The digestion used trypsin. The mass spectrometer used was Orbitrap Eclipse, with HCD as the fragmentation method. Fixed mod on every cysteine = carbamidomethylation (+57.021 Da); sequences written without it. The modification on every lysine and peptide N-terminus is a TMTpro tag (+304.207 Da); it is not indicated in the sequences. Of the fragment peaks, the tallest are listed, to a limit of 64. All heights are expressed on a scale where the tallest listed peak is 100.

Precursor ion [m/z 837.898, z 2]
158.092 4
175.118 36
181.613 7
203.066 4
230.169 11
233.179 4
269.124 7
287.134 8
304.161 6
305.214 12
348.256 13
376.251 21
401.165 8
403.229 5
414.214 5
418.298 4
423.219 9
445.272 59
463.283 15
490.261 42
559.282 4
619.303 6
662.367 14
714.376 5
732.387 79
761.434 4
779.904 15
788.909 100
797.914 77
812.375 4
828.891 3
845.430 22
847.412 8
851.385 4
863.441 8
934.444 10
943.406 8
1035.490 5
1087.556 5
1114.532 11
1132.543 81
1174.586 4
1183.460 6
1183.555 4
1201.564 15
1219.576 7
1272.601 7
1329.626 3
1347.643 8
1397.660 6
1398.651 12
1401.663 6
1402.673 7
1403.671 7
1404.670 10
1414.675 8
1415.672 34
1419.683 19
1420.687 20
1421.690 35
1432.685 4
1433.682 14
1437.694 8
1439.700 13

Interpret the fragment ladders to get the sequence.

Converting the precursor at m/z 837.898 (2+) to neutral mass gives 1673.781 Da.

y series read C-terminus first; origin at water plus a proton (19.018):
y1 175.118: +156.100 = R
y2 304.161: +129.043 = E
y3 403.229: +99.068 = V
y4 490.261: +87.032 = S
y5 619.303: +129.042 = E
y6 732.387: +113.084 = L/I
y7 847.412: +115.025 = D
y8 934.444: +87.032 = S
y9 1035.490: +101.046 = T
y10 1132.543: +97.053 = P
Interval from the last y ion to the full peptide (MH+): 542.25 = a gap, not read here

Here is the b series, read from the N-terminus and starting from a proton (1.007):
b1 376.251: +375.244 = A with the terminal +304.21
b? 943.406: +567.155 = a gap, not read here

From b 376.251, y 1132.543 and the neutral mass: 167.00 = S(+79.97)

The matching sequence is AS[+79.9663]PTSDIESVER, which has a calculated mass of 1673.783 Da. The steps do not tell L from I, so the letters chosen there are not shown by the ladders.

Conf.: 0.99
Peak assignments: y1-NH3+ 158.092; y1+ 175.118; int SD 203.066; y2-NH3+ 287.134; y2+ 304.161; tag ion 305.214; a1+ 348.256; b1+ 376.251; int PTSD 401.165; y3+ 403.229; b2-H3PO4+ 445.272; y4+ 490.261; y5+ 619.303; y6-H2O+ 714.376; y6+ 732.387; p-H3PO4++ 788.909; p-H2O++ 828.891; b6-H3PO4+ 845.430; y7+ 847.412; y8+ 934.444; b6+ 943.406; y9+ 1035.490; b8-H3PO4+ 1087.556; y10-H2O+ 1114.532; y10+ 1132.543; b9-H3PO4+ 1174.586; y11-H3PO4+ 1201.564